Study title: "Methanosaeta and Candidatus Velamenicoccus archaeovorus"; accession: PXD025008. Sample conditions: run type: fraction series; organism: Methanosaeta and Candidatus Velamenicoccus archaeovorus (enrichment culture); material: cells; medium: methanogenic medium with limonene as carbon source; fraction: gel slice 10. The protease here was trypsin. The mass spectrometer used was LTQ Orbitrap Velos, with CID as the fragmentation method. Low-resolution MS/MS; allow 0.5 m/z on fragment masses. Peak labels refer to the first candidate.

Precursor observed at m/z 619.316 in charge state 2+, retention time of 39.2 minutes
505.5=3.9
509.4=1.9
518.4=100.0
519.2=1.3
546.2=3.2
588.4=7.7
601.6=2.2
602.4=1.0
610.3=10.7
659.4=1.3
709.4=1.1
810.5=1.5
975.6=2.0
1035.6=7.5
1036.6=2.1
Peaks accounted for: 505.5 [y5], 1035.6 [y11], 518.4 [y11++], 610.3 [precursor-H2O++], 1036.6 [y11 isotope]
Interpretation: TTPGATGFIGMGK
Certainty: fairly confident
Formula: C54H88N14O17S
Bonds covered: 2 of 12
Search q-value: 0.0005
Neutral mass: 1236.617 Da
Residues whose order the peaks leave open: P3-F8, I9-K13